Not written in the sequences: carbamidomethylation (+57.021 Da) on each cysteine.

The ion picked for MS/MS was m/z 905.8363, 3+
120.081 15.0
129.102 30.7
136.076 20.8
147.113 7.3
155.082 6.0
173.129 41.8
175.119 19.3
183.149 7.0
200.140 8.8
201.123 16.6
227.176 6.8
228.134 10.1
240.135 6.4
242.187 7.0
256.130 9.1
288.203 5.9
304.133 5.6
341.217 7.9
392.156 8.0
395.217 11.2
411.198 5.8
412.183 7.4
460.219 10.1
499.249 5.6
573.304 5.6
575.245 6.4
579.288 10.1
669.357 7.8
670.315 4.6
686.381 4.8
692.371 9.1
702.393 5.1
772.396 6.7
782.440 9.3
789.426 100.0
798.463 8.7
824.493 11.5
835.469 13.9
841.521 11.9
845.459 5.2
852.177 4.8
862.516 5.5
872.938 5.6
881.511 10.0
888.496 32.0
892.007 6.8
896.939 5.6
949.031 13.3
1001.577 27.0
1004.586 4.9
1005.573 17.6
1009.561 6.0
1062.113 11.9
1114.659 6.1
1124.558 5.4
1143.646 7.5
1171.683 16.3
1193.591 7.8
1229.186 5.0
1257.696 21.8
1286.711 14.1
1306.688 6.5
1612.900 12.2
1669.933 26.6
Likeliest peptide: SLGGNYLLNIGPTKDGLIVPIFQER via the M+1 peak (90%)
PTMs: none | Elemental formula: C124H200N32O36 | Theoretical neutral mass: 2713.4803 Da | Bond coverage: 18 of 24 | Protein: Tissue alpha-L-fucosidase (FUCA1, P04066) | Organism: Homo sapiens | Observed mass: 2714.487 Da (M+1 peak)
Peak identities:
120.081 15.0 immonium F
129.102 30.7 n/a
136.076 20.8 immonium Y
147.113 7.3 n/a
155.082 6.0 internal GP
173.129 41.8 a2
175.119 19.3 y1
183.149 7.0 n/a
200.140 8.8 internal LN-CO
201.123 16.6 b2
227.176 6.8 internal LL
228.134 10.1 internal LN
240.135 6.4 b3-H2O
242.187 7.0 n/a
256.130 9.1 internal GPT
288.203 5.9 n/a
304.133 5.6 n/a
341.217 7.9 internal LLN
392.156 8.0 internal GGNY
395.217 11.2 y6++
411.198 5.8 b5-H2O
412.183 7.4 b5-NH3
460.219 10.1 n/a
499.249 5.6 internal PTKDG
573.304 5.6 n/a
575.245 6.4 b6-NH3
579.288 10.1 y4
669.357 7.8 n/a
670.315 4.6 n/a
686.381 4.8 n/a
692.371 9.1 y5
702.393 5.1 n/a
772.396 6.7 n/a
782.440 9.3 n/a
789.426 100.0 y6
798.463 8.7 n/a
824.493 11.5 n/a
835.469 13.9 y15++
841.521 11.9 n/a
845.459 5.2 n/a
852.177 4.8 n/a
862.516 5.5 n/a
872.938 5.6 n/a
881.511 10.0 n/a
888.496 32.0 y7
892.007 6.8 y16++
896.939 5.6 n/a
949.031 13.3 y17++
1001.577 27.0 y8
1004.586 4.9 n/a
1005.573 17.6 y18++
1009.561 6.0 n/a
1062.113 11.9 y19++
1114.659 6.1 y9
1124.558 5.4 n/a
1143.646 7.5 y20++
1171.683 16.3 y10
1193.591 7.8 n/a
1229.186 5.0 y22++
1257.696 21.8 y23++
1286.711 14.1 y11
1306.688 6.5 n/a
1612.900 12.2 y14
1669.933 26.6 y15

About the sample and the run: The analysed material came from Homo sapiens. Sample conditions: clinical group: histologically normal; time: adult; material: natural killer cells; extract: basic reversed-phase peptide fractionation; method: basic reversed-phase fractionation, LTQ Orbitrap Elite; fraction: 08. Fragmentation used: HCD.